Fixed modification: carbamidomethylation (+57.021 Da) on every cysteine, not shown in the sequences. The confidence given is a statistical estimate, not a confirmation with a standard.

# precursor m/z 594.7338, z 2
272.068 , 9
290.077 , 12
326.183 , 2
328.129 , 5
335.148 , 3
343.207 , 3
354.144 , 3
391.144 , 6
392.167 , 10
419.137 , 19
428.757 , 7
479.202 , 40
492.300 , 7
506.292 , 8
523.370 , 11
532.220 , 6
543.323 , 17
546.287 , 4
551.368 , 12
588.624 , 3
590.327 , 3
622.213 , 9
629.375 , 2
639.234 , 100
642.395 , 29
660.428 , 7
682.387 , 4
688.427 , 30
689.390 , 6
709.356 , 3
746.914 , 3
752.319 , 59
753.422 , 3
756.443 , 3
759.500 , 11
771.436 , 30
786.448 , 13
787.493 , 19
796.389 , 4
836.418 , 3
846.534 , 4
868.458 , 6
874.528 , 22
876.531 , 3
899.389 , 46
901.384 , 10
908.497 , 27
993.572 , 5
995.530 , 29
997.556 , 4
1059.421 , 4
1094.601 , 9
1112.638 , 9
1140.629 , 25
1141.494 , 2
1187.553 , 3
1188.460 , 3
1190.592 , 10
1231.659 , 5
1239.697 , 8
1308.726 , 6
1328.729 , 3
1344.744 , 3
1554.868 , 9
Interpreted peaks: 335.148 [y2 +CR] | 392.167 [y3 +G] | 479.202 [y4 +S] | 639.234 [y5 +C] | 752.319 [y6 +L] | 899.389 [y7 +F] | 1059.421 [y8 +C] | 290.077 [b2 +EC] | 622.213 [y5-17] | 272.068 [b2-18] | 419.137 [b3-18] | 532.220 [b4-18] | 1188.460 [parent]
Interpretation: ECFLCSGCR [very high, 99%]
Modifications: only the fixed ones
Theoretical neutral mass: 1187.4522 Da
Explained intensity: 41%
From protein: Four and a half LIM domains protein 5 (FHL5, Q5TD97)
Observed mass: 1187.453 Da

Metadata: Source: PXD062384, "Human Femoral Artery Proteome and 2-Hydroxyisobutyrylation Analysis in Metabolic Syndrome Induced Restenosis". The sample material stems from Homo sapiens. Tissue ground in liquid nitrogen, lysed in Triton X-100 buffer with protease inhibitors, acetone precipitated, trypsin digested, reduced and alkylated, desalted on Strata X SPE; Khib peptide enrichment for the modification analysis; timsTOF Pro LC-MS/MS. The protease here was trypsin. Instrument = timsTOF Pro. Where isotope peaks gave a fragment's charge, it was converted to its singly charged m/z.